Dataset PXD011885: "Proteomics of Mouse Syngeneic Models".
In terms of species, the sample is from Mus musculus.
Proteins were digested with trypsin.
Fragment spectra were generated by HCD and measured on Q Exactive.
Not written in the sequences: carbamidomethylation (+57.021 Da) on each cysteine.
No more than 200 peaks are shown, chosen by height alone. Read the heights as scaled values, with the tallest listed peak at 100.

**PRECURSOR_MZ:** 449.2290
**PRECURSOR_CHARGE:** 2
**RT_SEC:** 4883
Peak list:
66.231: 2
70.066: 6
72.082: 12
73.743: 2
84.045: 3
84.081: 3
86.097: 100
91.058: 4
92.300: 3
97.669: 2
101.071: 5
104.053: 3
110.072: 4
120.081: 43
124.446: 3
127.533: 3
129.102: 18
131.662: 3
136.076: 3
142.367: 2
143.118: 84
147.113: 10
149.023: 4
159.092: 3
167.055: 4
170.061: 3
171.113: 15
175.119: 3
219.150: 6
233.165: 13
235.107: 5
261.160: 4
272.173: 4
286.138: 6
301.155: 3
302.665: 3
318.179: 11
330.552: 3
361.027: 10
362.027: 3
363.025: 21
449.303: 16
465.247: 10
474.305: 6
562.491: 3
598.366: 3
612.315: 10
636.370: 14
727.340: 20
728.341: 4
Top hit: GLDFFGNK (99%)
Modified residues: none
Chemical formula: C42H60N10O12
Monoisotopic mass: 896.4392 Da
Error: +4.7 ppm
Matched intensity: 64%
Bonds covered: 6 of 7
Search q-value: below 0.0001
Measured neutral mass: 896.443 Da
Order not shown by the fragments: G1-L2
Ions assigned: immonium K-NH3 at 84.081, immonium L/I at 86.097, immonium F at 120.081, y1-H2O at 129.102, a2 at 143.118, y1 at 147.113, b2 at 171.113, y2 at 261.160, b3 at 286.138, y3-NH3 at 301.155, y3 at 318.179, y4 at 465.247, y5 at 612.315, y6 at 727.340, y6 13C at 728.341